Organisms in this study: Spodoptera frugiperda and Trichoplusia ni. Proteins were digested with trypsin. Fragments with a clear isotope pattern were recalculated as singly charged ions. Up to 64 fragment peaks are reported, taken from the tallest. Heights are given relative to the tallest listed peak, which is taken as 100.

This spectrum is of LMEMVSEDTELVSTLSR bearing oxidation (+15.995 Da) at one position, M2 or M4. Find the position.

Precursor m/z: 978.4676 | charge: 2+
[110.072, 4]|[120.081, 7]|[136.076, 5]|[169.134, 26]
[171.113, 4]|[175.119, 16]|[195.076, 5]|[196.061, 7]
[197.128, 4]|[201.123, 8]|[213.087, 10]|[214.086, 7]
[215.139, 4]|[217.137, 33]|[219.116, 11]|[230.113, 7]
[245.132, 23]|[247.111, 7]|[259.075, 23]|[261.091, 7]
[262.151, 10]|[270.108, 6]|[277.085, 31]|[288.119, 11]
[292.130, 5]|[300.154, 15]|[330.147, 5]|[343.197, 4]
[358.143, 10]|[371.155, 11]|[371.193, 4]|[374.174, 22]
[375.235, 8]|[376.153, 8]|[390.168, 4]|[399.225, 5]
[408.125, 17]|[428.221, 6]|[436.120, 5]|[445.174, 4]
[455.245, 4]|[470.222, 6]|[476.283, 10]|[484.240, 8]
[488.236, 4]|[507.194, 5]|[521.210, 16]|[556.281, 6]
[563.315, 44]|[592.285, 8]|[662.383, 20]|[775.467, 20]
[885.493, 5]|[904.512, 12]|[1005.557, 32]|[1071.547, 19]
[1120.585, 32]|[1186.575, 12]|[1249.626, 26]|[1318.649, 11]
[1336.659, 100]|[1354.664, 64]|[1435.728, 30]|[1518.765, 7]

The modification is placed on M4, which gives LMEM[+15.9949]VSEDTELVSTLSR. Looking at b2 at 245.132 and b3 at 374.174, the match is with M4, not with M2.

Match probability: 0.98
Labelled peaks: 1336.66 [y12] | 563.32 [y5] | 217.14 [a2] | 1005.56 [y9] | 1120.59 [y10] | 277.09 [int EM[+15.9949]] | 1435.73 [y13] | 1249.63 [y11] | 245.13 [b2] | 259.08 [int EM[+15.9949]-H2O] | 374.17 [b3] | 775.47 [y7] | 662.38 [y6] | 408.13 [int MEM[+15.9949]] | 521.21 [b4] | 175.12 [y1] | 904.51 [y8] | 219.12 [int M[+15.9949]V-CO] | 1318.65 [y12-H2O] | 262.15 [y2] | 476.28 [y4] | 358.14 [int EM[+15.9949]V-H2O] | 375.24 [y3] | 376.15 [int EM[+15.9949]V] | 201.12 [int LS] | 1518.77 [y14-CH4SO] | 261.09 [int ME] | 247.11 [int M[+15.9949]V] | 556.28 [b5-CH4SO] | 507.19 [int MEM[+15.9949]V] | 215.14 [int TL] | 197.13 [int TL-H2O]